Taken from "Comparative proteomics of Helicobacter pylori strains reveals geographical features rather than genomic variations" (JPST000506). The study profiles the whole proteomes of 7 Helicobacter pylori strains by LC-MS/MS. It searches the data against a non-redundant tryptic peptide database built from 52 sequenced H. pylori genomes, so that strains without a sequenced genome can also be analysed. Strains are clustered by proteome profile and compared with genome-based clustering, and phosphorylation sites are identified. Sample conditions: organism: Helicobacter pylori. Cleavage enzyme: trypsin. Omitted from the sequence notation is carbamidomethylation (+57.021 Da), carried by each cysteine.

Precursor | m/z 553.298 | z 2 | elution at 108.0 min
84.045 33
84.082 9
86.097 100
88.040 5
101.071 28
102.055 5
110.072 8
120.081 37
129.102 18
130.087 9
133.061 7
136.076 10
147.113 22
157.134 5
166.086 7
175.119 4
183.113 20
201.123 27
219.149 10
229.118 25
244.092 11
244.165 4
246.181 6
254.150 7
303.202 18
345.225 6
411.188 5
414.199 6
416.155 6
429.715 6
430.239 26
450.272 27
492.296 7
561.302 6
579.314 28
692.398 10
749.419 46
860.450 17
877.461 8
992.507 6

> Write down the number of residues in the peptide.
The peptide has 10 residues.

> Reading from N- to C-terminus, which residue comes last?
Lysine (K).

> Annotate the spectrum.
84.045 is Imm-E-H2O, 84.082 is Imm-K-NH3, 86.097 is Imm-L/I, 88.040 is Imm-D, 101.071 is Imm-Q, 102.055 is Imm-E, 120.081 is Imm-F, 129.102 is y1-H2O, 130.087 is y1-NH3, 147.113 is y1, 201.123 is a2, 229.118 is b2, 244.092 is int DQ, 246.181 is y2, 303.202 is y3, 414.199 is b4, 430.239 is y8-H2O 2+, 450.272 is y4, 561.302 is y5-H2O, 579.314 is y5, 692.398 is y6, 749.419 is y7, 860.450 is y8-NH3, 992.507 is y9

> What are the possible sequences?
1. LDQGIEFGVK (prob. 99%)

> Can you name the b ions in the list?
b2 and b4.